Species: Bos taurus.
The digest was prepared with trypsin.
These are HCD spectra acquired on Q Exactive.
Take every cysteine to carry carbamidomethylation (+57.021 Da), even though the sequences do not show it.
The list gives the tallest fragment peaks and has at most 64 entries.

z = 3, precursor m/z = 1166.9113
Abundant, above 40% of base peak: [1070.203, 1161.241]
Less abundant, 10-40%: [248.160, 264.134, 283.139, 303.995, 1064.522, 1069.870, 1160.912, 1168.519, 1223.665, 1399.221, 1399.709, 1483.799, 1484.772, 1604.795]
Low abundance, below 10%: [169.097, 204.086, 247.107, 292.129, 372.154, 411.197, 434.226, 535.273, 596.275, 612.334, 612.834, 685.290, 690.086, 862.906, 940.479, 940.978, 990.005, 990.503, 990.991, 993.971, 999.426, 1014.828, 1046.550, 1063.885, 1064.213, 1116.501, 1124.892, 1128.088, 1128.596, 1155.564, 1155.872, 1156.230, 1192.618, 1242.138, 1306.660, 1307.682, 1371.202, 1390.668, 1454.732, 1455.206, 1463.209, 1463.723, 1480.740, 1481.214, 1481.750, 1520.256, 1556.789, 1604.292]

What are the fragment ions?
  248.160 y2 +TK
  434.226 y4 +AD
  535.273 y5 +T
  1223.665 y13
  612.334 y13^2
  1483.799 y15 +PY
  940.479 y19^2
  990.005 y20^2 +V
  1046.550 y21^2 +L
  1128.088 y22^2 +Y
  1192.618 y23^2 +E
  1242.138 y24^2 +V
  1306.660 y25^2 +E
  1399.221 y27^2 +GQ
  1463.209 y28^2 +Q
  1520.256 y29^2 +N
  1604.292 y31^2 +PA
  1069.870 y31^3
  292.129 b2 +QY
  1390.668 b26^2
  1454.732 y28-NH3^2
  372.154 b3-NH3
  685.290 b6-NH3
  999.426 b9-NH3
  264.134 a2
  1160.912 p-H2O^3
  1161.241 p-NH3^3
  283.139 int. PAN
  411.197 int. PANQ
  596.275 int. PANQGQ
  940.978 y19^2+i
  990.503 y20^2+i
  1070.203 y31^3+i
  1128.596 y22^2+i

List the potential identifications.
QYPANQGQEVEYLVTGTHPYPPGPGVALTADTK
Match confidence: 0.99